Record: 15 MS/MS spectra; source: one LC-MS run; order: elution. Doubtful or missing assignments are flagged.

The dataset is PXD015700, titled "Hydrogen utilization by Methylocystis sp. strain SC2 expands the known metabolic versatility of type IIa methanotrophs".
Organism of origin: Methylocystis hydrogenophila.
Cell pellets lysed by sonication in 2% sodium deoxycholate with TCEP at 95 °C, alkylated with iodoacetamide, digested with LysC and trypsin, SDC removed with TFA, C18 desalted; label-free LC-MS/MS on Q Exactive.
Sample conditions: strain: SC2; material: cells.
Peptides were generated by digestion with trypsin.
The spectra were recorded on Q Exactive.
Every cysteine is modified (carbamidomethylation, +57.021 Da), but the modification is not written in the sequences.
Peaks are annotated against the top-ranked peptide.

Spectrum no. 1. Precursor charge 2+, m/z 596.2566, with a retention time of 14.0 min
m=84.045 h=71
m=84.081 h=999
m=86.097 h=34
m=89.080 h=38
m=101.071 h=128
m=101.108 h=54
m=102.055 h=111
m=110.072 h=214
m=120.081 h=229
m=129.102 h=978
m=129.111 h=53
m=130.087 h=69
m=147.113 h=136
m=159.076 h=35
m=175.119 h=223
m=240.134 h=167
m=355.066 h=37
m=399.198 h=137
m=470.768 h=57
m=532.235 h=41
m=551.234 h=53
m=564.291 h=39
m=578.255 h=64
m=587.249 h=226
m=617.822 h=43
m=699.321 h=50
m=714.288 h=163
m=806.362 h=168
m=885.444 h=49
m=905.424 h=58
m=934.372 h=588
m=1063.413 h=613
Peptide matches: no reliable match
Observed mass: 1190.499 Da

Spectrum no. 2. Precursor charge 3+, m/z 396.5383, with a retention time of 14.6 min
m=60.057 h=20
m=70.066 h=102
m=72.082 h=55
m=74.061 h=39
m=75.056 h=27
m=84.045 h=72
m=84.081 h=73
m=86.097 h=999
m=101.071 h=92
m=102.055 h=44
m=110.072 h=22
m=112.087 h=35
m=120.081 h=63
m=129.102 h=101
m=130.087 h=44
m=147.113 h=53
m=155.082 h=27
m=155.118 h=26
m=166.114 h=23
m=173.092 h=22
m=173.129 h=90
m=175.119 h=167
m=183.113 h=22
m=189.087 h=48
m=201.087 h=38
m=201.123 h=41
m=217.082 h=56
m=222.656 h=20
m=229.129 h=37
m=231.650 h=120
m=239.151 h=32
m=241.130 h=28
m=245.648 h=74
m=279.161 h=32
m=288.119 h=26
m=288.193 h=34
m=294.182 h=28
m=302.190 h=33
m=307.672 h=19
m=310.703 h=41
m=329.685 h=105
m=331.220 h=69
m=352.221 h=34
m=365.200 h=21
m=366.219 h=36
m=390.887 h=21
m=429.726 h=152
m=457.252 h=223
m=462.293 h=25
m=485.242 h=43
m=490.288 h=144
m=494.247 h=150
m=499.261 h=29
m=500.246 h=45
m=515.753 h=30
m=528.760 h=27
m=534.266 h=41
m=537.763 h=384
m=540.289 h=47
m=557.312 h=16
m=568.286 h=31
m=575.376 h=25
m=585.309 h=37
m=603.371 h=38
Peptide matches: not identified
Observed mass: 1186.593 Da

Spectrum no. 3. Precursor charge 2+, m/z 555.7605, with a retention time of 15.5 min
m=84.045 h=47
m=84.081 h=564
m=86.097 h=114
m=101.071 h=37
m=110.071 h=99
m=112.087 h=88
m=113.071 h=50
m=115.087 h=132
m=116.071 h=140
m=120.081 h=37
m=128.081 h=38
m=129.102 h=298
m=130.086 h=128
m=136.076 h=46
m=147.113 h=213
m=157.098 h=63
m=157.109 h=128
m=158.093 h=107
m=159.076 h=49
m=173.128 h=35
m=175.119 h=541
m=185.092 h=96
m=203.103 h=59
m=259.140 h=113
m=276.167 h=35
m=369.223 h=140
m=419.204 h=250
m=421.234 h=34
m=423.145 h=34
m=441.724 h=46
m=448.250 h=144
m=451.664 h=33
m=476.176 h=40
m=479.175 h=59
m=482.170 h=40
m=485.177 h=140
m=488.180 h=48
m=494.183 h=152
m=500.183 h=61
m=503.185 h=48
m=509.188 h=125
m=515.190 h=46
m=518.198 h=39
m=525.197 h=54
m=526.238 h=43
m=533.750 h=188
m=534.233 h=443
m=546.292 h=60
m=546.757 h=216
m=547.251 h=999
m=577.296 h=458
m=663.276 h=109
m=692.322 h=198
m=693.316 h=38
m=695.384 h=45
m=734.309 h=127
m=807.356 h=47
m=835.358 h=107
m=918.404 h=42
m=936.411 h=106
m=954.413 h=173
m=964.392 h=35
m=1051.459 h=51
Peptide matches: none found
Observed mass: 1109.506 Da

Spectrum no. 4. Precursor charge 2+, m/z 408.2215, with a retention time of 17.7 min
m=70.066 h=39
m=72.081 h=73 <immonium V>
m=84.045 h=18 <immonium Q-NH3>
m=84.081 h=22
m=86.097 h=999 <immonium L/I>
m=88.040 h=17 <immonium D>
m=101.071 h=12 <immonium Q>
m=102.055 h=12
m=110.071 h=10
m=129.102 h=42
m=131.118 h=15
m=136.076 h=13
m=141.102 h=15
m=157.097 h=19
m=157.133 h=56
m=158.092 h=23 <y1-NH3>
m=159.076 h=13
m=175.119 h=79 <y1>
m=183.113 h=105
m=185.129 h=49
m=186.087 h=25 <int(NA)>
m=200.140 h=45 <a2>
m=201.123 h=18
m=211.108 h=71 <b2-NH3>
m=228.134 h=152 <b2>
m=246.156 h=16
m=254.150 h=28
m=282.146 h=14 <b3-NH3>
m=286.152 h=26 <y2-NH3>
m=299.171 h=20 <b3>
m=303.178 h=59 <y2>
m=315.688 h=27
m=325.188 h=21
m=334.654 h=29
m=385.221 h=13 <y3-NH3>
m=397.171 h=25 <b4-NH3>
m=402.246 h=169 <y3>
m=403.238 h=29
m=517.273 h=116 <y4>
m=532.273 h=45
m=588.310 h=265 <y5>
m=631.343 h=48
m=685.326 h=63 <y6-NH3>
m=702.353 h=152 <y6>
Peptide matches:
- LNADVQR, 98%
Monoisotopic mass: 814.4297 Da; Observed mass: 814.428 Da

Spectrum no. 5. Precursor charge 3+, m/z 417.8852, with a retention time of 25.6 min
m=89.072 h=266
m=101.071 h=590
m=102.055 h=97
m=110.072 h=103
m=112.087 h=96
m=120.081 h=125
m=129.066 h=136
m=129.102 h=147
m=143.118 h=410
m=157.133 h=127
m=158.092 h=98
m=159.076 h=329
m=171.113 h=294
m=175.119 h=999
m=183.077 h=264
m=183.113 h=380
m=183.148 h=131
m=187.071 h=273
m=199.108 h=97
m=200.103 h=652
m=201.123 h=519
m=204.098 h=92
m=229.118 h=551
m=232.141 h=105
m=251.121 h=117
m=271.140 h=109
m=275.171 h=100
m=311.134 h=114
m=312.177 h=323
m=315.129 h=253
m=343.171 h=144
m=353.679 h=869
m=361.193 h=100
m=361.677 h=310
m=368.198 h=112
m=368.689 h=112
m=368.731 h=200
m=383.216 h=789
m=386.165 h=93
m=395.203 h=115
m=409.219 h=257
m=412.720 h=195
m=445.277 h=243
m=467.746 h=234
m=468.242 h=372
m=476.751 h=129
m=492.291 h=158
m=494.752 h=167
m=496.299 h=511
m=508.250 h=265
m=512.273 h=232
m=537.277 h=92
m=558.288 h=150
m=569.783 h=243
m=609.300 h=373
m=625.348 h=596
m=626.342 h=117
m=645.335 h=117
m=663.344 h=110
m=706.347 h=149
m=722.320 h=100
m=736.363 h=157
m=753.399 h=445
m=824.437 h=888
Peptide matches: no reliable match
Observed mass: 1250.634 Da

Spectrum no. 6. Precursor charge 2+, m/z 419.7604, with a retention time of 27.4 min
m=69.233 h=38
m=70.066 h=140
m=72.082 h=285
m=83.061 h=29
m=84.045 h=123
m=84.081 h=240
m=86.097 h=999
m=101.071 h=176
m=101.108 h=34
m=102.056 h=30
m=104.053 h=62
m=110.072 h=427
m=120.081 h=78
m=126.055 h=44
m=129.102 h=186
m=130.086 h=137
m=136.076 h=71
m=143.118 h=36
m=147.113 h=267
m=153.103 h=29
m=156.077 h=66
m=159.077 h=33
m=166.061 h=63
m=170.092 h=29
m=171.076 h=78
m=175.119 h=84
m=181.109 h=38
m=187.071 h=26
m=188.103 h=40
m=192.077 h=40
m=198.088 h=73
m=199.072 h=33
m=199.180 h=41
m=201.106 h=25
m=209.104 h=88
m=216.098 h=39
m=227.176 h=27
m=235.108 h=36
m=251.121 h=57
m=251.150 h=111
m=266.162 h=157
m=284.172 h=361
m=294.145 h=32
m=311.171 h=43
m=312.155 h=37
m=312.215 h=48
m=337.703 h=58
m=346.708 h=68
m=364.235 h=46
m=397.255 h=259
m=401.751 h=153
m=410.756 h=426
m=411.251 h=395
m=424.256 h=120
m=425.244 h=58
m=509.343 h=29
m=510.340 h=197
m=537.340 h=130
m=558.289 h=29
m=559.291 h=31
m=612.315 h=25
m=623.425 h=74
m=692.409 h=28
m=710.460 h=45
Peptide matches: no peptide assigned
Observed mass: 837.506 Da

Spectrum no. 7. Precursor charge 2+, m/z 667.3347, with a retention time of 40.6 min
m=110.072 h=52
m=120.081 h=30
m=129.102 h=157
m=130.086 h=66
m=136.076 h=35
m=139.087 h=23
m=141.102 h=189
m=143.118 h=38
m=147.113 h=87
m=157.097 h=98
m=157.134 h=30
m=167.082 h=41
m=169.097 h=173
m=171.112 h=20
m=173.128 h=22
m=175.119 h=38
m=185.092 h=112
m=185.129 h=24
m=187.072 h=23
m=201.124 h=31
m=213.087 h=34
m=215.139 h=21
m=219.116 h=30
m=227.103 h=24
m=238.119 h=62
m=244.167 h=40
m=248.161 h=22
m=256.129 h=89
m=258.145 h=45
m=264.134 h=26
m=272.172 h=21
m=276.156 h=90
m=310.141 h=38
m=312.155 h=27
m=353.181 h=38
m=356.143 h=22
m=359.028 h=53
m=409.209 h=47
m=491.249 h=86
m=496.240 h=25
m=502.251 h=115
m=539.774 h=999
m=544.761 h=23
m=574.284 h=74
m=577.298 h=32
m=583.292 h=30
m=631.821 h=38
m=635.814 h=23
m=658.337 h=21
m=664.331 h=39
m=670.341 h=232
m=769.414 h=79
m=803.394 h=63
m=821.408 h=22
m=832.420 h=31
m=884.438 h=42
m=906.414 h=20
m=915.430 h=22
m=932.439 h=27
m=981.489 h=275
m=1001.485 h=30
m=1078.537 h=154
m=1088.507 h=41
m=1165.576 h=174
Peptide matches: not identified
Observed mass: 1332.655 Da

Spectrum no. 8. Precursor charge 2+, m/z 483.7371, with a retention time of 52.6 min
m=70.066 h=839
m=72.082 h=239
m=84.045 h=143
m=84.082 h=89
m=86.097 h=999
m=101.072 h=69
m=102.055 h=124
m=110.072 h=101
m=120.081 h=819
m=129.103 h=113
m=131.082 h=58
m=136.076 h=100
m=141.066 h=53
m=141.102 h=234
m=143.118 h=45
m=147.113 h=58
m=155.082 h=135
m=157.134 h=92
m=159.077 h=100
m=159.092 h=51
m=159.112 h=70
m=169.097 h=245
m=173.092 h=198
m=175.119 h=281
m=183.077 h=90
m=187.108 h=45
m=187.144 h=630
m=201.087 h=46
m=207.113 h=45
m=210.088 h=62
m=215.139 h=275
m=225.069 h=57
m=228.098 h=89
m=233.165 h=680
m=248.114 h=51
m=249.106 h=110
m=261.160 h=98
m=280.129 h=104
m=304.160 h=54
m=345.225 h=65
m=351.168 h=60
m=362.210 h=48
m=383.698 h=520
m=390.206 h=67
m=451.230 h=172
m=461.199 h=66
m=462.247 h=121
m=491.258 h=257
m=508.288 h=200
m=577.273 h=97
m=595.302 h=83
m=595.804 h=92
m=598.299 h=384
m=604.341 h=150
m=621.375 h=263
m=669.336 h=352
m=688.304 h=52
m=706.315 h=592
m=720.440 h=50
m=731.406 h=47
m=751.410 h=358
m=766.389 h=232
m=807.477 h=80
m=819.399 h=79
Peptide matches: unknown
Observed mass: 965.460 Da
A peptide near this m/z would explain some peaks: ASSVLYLGR/2 at m/z 483.27, with 159.08 b2, 175.12 y1, 345.23 y3, 508.29 y4, 621.38 y5, 720.44 y6, 807.48 y7

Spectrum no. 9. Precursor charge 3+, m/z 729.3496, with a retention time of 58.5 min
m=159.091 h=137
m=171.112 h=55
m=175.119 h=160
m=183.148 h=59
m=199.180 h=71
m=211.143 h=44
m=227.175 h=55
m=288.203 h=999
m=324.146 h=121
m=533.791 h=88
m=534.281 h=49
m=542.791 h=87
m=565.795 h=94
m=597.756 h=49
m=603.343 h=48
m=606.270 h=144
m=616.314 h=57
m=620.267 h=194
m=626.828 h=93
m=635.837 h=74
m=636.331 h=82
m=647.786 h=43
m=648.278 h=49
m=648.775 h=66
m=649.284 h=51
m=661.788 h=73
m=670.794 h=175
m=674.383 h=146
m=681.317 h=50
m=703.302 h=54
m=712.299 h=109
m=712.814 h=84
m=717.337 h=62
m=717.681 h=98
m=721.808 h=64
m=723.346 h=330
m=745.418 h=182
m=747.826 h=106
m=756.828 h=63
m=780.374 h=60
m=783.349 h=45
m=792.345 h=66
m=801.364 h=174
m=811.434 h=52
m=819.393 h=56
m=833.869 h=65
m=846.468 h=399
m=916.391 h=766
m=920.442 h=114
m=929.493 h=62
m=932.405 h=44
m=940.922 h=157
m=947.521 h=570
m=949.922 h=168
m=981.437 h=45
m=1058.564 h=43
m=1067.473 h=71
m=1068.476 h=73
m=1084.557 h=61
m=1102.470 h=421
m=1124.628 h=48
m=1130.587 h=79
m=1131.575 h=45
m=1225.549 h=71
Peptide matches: unassigned
Observed mass: 2185.027 Da

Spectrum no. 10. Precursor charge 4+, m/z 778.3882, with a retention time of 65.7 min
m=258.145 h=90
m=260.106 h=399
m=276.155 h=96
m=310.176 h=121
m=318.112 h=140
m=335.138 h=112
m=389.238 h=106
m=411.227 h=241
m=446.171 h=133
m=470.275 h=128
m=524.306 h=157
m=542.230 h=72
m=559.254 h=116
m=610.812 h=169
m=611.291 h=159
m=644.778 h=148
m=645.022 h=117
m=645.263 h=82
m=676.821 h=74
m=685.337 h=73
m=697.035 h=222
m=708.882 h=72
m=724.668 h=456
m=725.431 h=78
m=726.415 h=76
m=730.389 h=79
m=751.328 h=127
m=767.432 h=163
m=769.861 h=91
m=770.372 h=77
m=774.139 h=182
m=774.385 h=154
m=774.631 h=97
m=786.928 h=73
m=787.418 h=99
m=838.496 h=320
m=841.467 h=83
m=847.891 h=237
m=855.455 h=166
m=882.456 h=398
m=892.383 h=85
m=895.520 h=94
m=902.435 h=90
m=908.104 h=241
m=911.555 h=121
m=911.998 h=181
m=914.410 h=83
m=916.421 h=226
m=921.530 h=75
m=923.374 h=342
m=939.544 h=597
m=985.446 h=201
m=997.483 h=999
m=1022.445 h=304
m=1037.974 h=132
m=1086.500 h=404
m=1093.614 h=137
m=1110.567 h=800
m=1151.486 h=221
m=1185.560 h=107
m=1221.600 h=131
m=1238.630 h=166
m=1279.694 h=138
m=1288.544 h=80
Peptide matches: unknown
Observed mass: 3109.524 Da

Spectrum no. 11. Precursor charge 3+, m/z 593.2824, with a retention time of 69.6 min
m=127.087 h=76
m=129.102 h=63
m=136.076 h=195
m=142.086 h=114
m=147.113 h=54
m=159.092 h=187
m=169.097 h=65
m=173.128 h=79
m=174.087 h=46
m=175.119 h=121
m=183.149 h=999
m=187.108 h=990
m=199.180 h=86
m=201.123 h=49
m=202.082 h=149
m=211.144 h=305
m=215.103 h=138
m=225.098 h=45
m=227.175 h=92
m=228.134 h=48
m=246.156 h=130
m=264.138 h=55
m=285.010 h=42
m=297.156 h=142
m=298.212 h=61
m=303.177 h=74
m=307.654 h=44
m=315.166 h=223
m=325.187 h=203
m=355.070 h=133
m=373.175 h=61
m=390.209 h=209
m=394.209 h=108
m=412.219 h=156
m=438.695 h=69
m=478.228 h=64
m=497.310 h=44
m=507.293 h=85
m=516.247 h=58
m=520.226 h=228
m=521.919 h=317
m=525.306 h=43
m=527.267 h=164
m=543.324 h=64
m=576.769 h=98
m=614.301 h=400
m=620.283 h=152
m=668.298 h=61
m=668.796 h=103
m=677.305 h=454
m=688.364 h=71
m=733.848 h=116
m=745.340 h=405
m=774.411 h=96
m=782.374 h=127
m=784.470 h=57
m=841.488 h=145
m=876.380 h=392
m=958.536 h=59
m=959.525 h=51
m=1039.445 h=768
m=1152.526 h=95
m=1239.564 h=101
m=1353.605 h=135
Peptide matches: unknown
Observed mass: 1776.825 Da

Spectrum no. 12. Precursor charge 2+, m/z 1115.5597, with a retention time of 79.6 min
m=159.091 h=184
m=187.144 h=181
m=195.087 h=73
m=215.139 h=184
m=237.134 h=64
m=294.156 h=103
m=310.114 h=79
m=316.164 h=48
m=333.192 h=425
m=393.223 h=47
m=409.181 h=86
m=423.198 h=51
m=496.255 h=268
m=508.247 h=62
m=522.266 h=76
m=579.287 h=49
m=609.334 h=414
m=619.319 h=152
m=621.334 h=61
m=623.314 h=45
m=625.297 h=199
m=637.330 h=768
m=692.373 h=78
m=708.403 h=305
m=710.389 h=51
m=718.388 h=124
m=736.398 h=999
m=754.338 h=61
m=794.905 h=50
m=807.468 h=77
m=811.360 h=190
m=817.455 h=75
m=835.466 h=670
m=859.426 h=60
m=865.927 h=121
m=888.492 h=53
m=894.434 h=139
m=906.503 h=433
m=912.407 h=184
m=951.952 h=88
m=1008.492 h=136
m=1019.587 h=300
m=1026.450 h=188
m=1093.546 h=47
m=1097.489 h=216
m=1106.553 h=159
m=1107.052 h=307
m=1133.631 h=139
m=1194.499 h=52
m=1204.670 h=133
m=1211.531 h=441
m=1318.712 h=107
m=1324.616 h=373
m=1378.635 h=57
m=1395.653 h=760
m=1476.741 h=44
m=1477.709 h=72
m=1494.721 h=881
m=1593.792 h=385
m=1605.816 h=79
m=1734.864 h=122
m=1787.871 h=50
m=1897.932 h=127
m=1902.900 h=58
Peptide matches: none found
Observed mass: 2229.105 Da

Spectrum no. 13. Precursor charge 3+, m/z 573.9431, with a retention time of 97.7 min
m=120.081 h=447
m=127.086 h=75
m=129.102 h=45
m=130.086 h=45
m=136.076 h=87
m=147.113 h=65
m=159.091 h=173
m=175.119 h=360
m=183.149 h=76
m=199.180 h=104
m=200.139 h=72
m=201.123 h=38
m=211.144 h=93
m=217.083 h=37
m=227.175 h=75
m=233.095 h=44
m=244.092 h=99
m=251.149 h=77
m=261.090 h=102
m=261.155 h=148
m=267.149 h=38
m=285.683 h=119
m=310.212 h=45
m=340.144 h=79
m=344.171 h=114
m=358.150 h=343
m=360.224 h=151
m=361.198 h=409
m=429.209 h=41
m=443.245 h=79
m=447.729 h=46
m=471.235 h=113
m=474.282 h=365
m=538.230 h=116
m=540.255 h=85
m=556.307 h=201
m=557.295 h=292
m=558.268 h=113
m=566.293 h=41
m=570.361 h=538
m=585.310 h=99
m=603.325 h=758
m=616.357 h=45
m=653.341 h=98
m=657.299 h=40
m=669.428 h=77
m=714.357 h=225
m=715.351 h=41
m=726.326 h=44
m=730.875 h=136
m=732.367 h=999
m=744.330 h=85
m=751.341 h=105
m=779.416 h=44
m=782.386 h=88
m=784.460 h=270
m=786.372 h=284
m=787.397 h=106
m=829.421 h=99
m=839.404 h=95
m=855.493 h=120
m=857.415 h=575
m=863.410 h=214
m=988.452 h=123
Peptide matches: no peptide assigned
Observed mass: 1718.807 Da

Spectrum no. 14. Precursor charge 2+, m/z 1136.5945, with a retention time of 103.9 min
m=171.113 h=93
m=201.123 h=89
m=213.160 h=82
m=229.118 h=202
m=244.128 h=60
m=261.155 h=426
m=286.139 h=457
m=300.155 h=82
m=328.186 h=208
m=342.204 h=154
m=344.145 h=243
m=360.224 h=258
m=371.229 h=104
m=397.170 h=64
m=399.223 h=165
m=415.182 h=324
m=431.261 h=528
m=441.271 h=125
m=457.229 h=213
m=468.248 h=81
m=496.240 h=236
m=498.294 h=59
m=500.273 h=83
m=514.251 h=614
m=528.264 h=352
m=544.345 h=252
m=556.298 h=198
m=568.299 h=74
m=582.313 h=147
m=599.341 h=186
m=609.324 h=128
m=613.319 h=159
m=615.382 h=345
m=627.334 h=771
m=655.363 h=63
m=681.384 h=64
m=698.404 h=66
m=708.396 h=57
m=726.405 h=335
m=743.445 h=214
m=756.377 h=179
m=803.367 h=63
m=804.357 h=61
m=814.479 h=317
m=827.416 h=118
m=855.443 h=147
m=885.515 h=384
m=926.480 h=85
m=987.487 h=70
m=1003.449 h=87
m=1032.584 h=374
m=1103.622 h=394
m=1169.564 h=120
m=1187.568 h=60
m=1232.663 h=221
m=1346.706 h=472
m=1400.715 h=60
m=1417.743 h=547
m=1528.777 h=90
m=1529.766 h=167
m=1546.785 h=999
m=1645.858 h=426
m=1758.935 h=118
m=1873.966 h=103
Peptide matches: not identified
Observed mass: 2271.174 Da

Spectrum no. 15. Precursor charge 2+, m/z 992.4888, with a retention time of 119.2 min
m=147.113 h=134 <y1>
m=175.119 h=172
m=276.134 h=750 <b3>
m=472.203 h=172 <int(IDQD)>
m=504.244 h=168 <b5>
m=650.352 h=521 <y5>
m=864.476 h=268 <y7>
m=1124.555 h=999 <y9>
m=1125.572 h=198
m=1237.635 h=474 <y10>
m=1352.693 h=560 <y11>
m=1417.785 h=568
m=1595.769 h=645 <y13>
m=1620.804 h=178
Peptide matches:
- AGFIDQDIMETIQDFIK, 99%
Monoisotopic mass: 1982.9659 Da; Observed mass: 1982.963 Da